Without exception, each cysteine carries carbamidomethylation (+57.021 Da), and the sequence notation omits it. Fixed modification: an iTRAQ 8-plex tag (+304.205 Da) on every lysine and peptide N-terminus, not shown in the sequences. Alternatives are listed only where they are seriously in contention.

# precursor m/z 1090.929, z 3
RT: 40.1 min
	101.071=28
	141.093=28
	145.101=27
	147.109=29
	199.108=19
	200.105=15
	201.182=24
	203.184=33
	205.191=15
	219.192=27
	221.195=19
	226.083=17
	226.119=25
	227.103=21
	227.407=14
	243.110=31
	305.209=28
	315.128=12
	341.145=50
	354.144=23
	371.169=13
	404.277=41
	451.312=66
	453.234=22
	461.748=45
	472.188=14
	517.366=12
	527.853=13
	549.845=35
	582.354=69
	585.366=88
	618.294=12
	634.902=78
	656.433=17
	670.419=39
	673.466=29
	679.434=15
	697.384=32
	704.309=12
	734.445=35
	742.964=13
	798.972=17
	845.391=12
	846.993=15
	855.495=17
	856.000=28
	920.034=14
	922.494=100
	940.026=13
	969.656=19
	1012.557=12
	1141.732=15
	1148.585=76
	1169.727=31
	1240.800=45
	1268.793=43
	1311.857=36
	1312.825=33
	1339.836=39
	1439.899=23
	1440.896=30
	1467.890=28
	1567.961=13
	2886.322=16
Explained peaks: [(101.071, "immonium Q"), (199.108, "int(PE-28)"), (226.119, "int(PQ)"), (227.103, "int(PE)"), (243.110, "int(QN)"), (305.209, "tag ion"), (315.128, "int(QGE)"), (341.145, "int(PQD)"), (371.169, "int(QQN)"), (404.277, "b(1)"), (451.312, "y(1)"), (453.234, "y(5)-17^2+"), (461.748, "y(5)^2+"), (517.366, "b(2)"), (549.845, "b(7)^2+"), (582.354, "y(2)"), (585.366, "b(8)^2+"), (634.902, "b(9)^2+"), (656.433, "b(3)-17"), (670.419, "b(10)^2+"), (673.466, "b(3)"), (697.384, "y(3)"), (734.445, "b(11)^2+"), (846.993, "b(13)-17^2+"), (855.495, "b(13)^2+"), (856.000, "b(13)^2+ isotope"), (922.494, "y(5)"), (1012.557, "b(16)^2+"), (1141.732, "a(8)"), (1148.585, "y(7)"), (1169.727, "b(8)"), (1240.800, "a(9)"), (1268.793, "b(9)"), (1339.836, "b(10)"), (1439.899, "a(11)"), (1440.896, "a(11) isotope"), (1467.890, "b(11)")]
Suggested sequence: VLRPQVTAVAQQNQGEVPEPQDMK
Estimated confidence: 99%
Formula: C127[13C]14H236N40[15N]2O44S
Monoisotopic mass: 3269.7652 Da
Share of listed intensity explained: 72%
Bonds covered: 15 of 23
Measured neutral mass: 3269.765 Da
Order not shown by the fragments: P4-T7, Q12-N13, Q14-E16, P18-E19, P20-Q21

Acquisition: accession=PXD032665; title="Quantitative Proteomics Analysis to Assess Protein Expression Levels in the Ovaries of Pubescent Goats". Biological source: Capra hircus. Sample details: strain: Anhui white goat; material: ovary; itraq mix: prepubertal and pubertal ovaries. Digestion enzyme: trypsin. Tandem mass spectra were obtained on Q Exactive HF.